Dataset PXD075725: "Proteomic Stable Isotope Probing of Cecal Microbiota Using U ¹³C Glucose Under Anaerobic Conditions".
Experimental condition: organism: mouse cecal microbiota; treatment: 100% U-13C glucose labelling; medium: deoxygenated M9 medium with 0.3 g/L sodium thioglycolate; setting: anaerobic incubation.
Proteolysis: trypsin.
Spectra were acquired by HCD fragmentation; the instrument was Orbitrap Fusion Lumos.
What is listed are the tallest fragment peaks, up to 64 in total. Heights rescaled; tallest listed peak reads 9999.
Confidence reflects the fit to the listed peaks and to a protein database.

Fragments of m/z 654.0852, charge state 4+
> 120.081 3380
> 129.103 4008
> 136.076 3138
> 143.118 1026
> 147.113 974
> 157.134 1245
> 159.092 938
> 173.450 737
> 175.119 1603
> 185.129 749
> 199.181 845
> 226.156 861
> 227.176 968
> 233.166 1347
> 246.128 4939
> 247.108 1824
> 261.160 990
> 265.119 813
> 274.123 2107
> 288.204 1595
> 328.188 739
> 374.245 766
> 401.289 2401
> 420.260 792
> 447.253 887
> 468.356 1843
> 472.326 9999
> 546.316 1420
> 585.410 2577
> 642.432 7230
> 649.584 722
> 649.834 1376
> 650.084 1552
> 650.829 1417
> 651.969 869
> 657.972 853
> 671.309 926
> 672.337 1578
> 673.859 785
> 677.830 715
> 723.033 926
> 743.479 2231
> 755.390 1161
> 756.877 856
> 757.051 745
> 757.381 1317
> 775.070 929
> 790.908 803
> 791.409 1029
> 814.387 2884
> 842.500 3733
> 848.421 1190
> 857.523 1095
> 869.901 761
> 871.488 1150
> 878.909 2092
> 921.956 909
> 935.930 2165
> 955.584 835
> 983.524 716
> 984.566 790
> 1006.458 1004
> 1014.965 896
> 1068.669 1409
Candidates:
#1 C(cam)LPKLEELKGDNDDENTGIAIIR (firm, 99%)
Elemental formula: C110H185N31O40S; Error: +0.0 ppm; Bonds covered: 12 of 22; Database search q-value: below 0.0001; Observed mass: 2612.312 Da; Stretches of unproven order: C1-L2, P3-L8, K9-D13
Assigned peaks:
> 120.081 3380 "?"
> 129.103 4008 "?"
> 136.076 3138 "?"
> 143.118 1026 "?"
> 147.113 974 "?"
> 157.134 1245 "internal IA-CO"
> 159.092 938 "?"
> 173.450 737 "?"
> 175.119 1603 "y1"
> 185.129 749 "internal IA"
> 199.181 845 "internal II-CO"
> 226.156 861 "internal PK"
> 227.176 968 "internal II"
> 233.166 1347 "?"
> 246.128 4939 "a2"
> 247.108 1824 "?"
> 261.160 990 "?"
> 265.119 813 "?"
> 274.123 2107 "b2"
> 288.204 1595 "y2"
> 328.188 739 "?"
> 374.245 766 "?"
> 401.289 2401 "y3"
> 420.260 792 "y8-H2O(2+)"
> 447.253 887 "?"
> 468.356 1843 "?"
> 472.326 9999 "y4"
> 546.316 1420 "?"
> 585.410 2577 "y5"
> 642.432 7230 "y6"
> 649.584 722 "parent-H2O(4+)"
> 649.834 1376 "parent-NH3(4+)"
> 650.084 1552 "parent-NH3(4+) iso1"
> 650.829 1417 "?"
> 651.969 869 "?"
> 657.972 853 "b17(3+)"
> 671.309 926 "?"
> 672.337 1578 "?"
> 673.859 785 "?"
> 677.830 715 "?"
> 723.033 926 "?"
> 743.479 2231 "y7"
> 755.390 1161 "?"
> 756.877 856 "b13(2+)"
> 757.051 745 "?"
> 757.381 1317 "b13(2+) iso1"
> 775.070 929 "?"
> 790.908 803 "?"
> 791.409 1029 "?"
> 814.387 2884 "b14(2+)"
> 842.500 3733 "?"
> 848.421 1190 "?"
> 857.523 1095 "y8"
> 869.901 761 "b15-H2O(2+)"
> 871.488 1150 "?"
> 878.909 2092 "b15(2+)"
> 921.956 909 "?"
> 935.930 2165 "b16(2+)"
> 955.584 835 "?"
> 983.524 716 "b8"
> 984.566 790 "?"
> 1006.458 1004 "b18-NH3(2+)"
> 1014.965 896 "b18(2+)"
> 1068.669 1409 "?"